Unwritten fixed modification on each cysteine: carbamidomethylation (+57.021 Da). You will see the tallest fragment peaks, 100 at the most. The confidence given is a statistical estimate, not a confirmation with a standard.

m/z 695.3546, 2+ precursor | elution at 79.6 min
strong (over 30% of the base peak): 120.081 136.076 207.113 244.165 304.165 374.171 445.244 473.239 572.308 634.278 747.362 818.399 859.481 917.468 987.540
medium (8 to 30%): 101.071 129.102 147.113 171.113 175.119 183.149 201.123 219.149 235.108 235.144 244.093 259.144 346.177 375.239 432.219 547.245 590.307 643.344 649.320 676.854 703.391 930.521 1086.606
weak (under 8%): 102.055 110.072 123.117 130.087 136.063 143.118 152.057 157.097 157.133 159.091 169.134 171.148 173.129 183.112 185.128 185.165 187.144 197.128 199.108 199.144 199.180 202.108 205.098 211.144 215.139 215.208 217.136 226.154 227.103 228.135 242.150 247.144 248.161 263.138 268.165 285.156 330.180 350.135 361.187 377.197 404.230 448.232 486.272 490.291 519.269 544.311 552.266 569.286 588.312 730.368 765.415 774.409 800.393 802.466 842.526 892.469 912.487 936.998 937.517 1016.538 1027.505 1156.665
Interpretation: (pyro)-QVYVVALSDQER - 99%
Precursor error: +0.8 ppm
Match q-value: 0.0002
Observed mass: 1388.695 Da
Matched peaks: 101.071 [imm Q]; 102.055 [imm E]; 136.076 [imm Y]; 143.118 [internal VA-CO]; 157.133 [internal AL-CO]; 171.113 [internal VA]; 171.148 [internal VV-CO]; 173.129 [internal LS-CO]; 175.119 [y1]; 183.112 [a2]; 185.128 [internal AL]; 199.144 [internal VV]; 201.123 [internal LS]; 235.144 [internal VY-CO]; 244.093 [internal DQ]; 263.138 [internal VY]; 304.165 [y2]; 346.177 [a3]; 374.171 [b3]; 432.219 [y3]; 445.244 [a4]; 473.239 [b4]; 544.311 [a5]; 547.245 [y4]; 572.308 [b5]; 590.307 [y10^2+]; 634.278 [y5]; 643.344 [b6]; 747.362 [y6]; 800.393 [y7-H2O]; 818.399 [y7]; 917.468 [y8]; 1016.538 [y9]
Apparently also in the isolation window: VGFVGAGVIAAAMAR, 2+, precursor 695.39. Ions: 157.097 [b2]; 377.197 [y3]; 448.232 [y4]; 519.269 [y5]; 588.312 [b7]; 703.391 [y7]; 859.481 [y9]; 930.521 [y10]; 987.540 [y11]; 1086.606 [y12]

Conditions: Sample: Ectocarpus siliculosus. Sample details: strain: Ec32; material: histones from isolated nuclei; extract: acid-extracted histones, SDS-PAGE gel band, protease digest. Digest: trypsin. Mass spectrometer: Q Exactive HF-X. Fragmentation method: HCD.